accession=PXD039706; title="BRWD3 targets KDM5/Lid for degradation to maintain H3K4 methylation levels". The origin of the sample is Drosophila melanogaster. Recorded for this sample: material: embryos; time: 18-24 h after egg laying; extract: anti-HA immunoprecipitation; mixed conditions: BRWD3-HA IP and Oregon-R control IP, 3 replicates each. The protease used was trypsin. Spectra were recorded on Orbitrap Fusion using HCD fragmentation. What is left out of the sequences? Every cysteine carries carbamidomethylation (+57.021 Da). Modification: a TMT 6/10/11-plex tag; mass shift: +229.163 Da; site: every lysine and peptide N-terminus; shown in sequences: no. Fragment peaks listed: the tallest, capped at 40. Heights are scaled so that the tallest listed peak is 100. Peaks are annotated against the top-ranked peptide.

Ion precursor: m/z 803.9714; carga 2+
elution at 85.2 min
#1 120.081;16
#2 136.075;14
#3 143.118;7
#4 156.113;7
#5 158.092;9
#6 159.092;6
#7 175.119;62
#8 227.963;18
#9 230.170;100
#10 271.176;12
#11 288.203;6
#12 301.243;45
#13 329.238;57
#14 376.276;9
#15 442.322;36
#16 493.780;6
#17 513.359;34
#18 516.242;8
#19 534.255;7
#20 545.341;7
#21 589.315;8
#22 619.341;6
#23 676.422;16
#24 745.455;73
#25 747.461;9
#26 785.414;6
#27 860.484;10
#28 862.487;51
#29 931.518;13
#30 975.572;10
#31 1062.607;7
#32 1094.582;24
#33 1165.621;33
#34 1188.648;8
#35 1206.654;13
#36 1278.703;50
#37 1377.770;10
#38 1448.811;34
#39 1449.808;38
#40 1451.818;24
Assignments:
| m/z | ion |
|---|---|
| 136.08 | imm Y |
| 158.09 | y1-NH3 |
| 175.12 | y1 |
| 230.17 | tag ion |
| 271.18 | y2-NH3 |
| 288.20 | y2 |
| 301.24 | a1 |
| 329.24 | b1 |
| 442.32 | b2 |
| 513.36 | b3 |
| 545.34 | y5 |
| 676.42 | b4 |
| 745.46 | y7 |
| 747.46 | b5 |
| 860.48 | y8 |
| 862.49 | b6 |
| 931.52 | y9 |
| 975.57 | b7 |
| 1062.61 | b8 |
| 1094.58 | y10 |
| 1165.62 | y11 |
| 1188.65 | b10-H2O |
| 1206.65 | b10 |
| 1278.70 | y12 |
Interpretation: VLAYADLSSGILR, confident
Mods: only the fixed ones; Formula: C70[13C]4H124N17[15N]O21; Calculated mass: 1605.9293 Da; Error: -0.7 ppm; Matched intensity: 77%; Order not fixed by the main ion series: S9-G10